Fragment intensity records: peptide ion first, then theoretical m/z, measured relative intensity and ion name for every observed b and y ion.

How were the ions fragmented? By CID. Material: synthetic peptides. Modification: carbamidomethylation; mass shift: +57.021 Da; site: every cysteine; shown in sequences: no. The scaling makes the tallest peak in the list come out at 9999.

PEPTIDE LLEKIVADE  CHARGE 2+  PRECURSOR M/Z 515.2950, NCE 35
148.06: 100 y_1,
227.18: 900 b_2,
242.66: 300 b_4^2+,
263.09: 700 y_2,
299.20: 300 b_5^2+,
334.12: 900 y_3,
356.22: 1700 b_3,
384.25: 9999 b_7^2+,
402.21: 800 y_7^2+,
433.19: 500 y_4,
441.77: 1300 b_8^2+,
458.75: 1899 y_8^2+,
484.31: 1100 b_4,
546.28: 200 y_5,
597.40: 600 b_5,
674.37: 1700 y_6,
696.47: 1999 b_6,
767.50: 1400 b_7,
803.41: 3798 y_7,
882.53: 1100 b_8,
916.50: 300 y_8

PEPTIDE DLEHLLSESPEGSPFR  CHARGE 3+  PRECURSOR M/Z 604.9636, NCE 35
229.12: 100 b_2,
304.66: 200 b_5^2+,
395.20: 9999 y_7^2+,
419.24: 800 y_3,
438.71: 2700 y_8^2+,
469.23: 500 b_8^2+,
495.22: 300 b_4,
503.24: 1000 y_9^2+,
506.27: 700 y_4,
512.75: 2600 b_9^2+,
546.75: 700 y_10^2+,
563.29: 2300 y_5,
608.30: 100 b_5,
625.80: 1200 b_11^2+,
654.31: 500 b_12^2+,
659.84: 300 y_12^2+,
692.34: 1400 y_6,
697.83: 700 b_13^2+,
721.39: 1800 b_6,
728.36: 400 y_13^2+,
789.39: 2600 y_7,
792.89: 600 y_14^2+,
808.42: 600 b_7,
819.89: 200 b_15^2+,
849.43: 100 y_15^2+,
876.42: 400 y_8,
937.46: 1400 b_8,
1024.49: 3401 b_9

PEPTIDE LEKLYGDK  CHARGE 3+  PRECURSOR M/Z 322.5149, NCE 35
147.11: 700 y_1,
160.08: 100 y_3^2+,
241.62: 600 y_4^2+,
243.13: 1100 b_2,
262.14: 100 y_2,
298.16: 200 y_5^2+,
362.21: 4199 y_6^2+,
371.23: 300 b_3,
410.22: 800 b_7^2+,
426.73: 9999 y_7^2+,
482.22: 700 y_4,
484.31: 200 b_4,
595.31: 500 y_5

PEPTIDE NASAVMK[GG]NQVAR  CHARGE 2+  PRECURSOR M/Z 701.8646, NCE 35
246.16: 1700 y_2,
273.12: 200 b_3,
344.16: 800 b_4,
345.22: 1700 y_3,
415.24: 500 y_6^2+,
443.22: 1700 b_5,
473.28: 1700 y_4,
480.76: 1300 y_7^2+,
530.29: 1100 y_8^2+,
565.81: 1800 y_9^2+,
574.27: 800 b_6,
587.33: 6098 y_5,
609.32: 5497 y_10^2+,
614.81: 100 b_11^2+,
644.84: 5097 y_11^2+,
816.40: 2300 b_7,
829.46: 5400 y_6,
930.45: 700 b_8,
960.50: 9999 y_7,
1058.50: 1100 b_9,
1059.57: 4199 y_8,
1130.61: 1800 y_9,
1157.57: 1600 b_10,
1217.64: 700 y_10,
1228.61: 1400 b_11

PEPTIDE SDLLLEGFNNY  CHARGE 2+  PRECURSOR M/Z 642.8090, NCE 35
296.12: 200 y_2,
316.15: 1000 b_3,
410.17: 900 y_3,
429.23: 1600 b_4,
542.32: 5097 b_5,
557.24: 500 y_4,
614.26: 9999 y_5,
671.36: 6401 b_6,
728.38: 400 b_7,
743.30: 6699 y_6,
856.38: 2400 y_7,
875.45: 1300 b_8,
969.47: 400 y_8,
989.49: 500 b_9,
1103.54: 800 b_10

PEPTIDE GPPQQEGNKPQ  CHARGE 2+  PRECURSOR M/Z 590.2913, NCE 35
244.13: 3899 y_2,
372.22: 1300 y_3,
380.19: 1999 b_4,
486.27: 2199 y_4,
508.25: 2800 b_5,
513.25: 9999 y_9^2+,
517.26: 400 b_10^2+,
543.29: 4899 y_5,
561.78: 1400 y_10^2+,
637.29: 6601 b_6,
672.33: 3100 y_6,
694.32: 1200 b_7,
800.39: 600 y_7,
808.36: 600 b_8,
928.45: 1100 y_8,
936.45: 3100 b_9,
1025.50: 5297 y_9

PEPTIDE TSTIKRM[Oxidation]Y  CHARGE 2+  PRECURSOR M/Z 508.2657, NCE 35
189.09: 909 b_2,
363.70: 909 y_5^2+,
414.23: 9999 y_6^2+,
417.73: 4545 b_7^2+,
457.74: 5454 y_7^2+,
485.22: 3635 y_3,
613.31: 5454 y_4,
687.41: 1817 b_6,
726.40: 3635 y_5,
827.44: 1817 y_6

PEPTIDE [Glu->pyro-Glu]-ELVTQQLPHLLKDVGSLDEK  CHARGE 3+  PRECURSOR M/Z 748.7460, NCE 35
276.16: 800 y_2,
296.15: 400 y_5^2+,
324.19: 400 b_3,
391.18: 300 y_3,
425.24: 1100 b_4,
431.71: 200 y_8^2+,
495.76: 700 y_9^2+,
504.27: 400 y_4,
514.78: 200 b_9^2+,
552.30: 400 y_10^2+,
553.30: 700 b_5,
571.32: 400 b_10^2+,
591.30: 600 y_5,
608.84: 600 y_11^2+,
627.86: 400 b_11^2+,
648.32: 1400 y_6,
677.37: 1500 y_12^2+,
681.36: 1400 b_6,
691.91: 500 b_12^2+,
725.90: 9999 y_13^2+,
782.44: 4299 y_14^2+,
794.44: 1500 b_7,
798.96: 700 b_14^2+,
827.47: 600 b_15^2+,
846.47: 5097 y_15^2+,
862.42: 1000 y_8,
870.99: 600 b_16^2+,
891.49: 300 b_8,
910.50: 2500 y_16^2+,
927.53: 400 b_17^2+,
961.02: 4499 y_17^2+,
985.04: 3501 b_18^2+,
990.51: 1100 y_9,
1010.56: 300 y_18^2+,
1028.55: 400 b_9,
1049.56: 800 b_19^2+,
1067.10: 100 y_19^2+,
1103.59: 300 y_10,
1141.64: 400 b_10,
1216.68: 200 y_11,
1254.72: 700 b_11

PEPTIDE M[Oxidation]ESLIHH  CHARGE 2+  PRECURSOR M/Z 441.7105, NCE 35
156.08: 3300 y_1,
260.16: 800 y_4^2+,
277.09: 3899 b_2,
293.14: 1700 y_2,
303.67: 400 y_5^2+,
364.12: 2199 b_3,
368.19: 800 y_6^2+,
406.22: 3601 y_3,
477.20: 800 b_4,
519.30: 2800 y_4,
590.29: 1200 b_5,
606.34: 9999 y_5,
727.34: 4099 b_6,
735.38: 900 y_6

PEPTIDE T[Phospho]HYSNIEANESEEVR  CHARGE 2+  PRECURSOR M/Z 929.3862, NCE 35
274.19: 900 y_2,
319.08: 1500 b_2,
403.23: 1999 y_3,
431.70: 100 y_7^2+,
463.18: 1200 b_7^2+,
467.22: 1300 y_8^2+,
482.14: 700 b_3,
498.69: 600 b_8^2+,
531.74: 100 y_9^2+,
532.27: 1100 y_4,
555.72: 700 b_9^2+,
569.18: 1300 b_4,
588.28: 500 y_10^2+,
619.30: 3200 y_5,
620.24: 1800 b_10^2+,
645.30: 200 y_11^2+,
663.75: 300 b_11^2+,
683.22: 900 b_5,
688.82: 700 y_12^2+,
728.27: 800 b_12^2+,
748.35: 3999 y_6,
770.35: 2400 y_13^2+,
792.80: 300 b_13^2+,
796.30: 3501 b_6,
838.88: 3100 y_14^2+,
842.33: 600 b_14^2+,
862.39: 5400 y_7,
933.43: 1400 y_8,
996.38: 800 b_8,
1062.47: 7997 y_9,
1110.43: 400 b_9,
1175.55: 2400 y_10,
1239.47: 200 b_10,
1289.60: 2600 y_11,
1326.50: 200 b_11,
1376.63: 9999 y_12,
1455.54: 200 b_12,
1539.69: 2600 y_13,
1584.58: 200 b_13,
1683.65: 700 b_14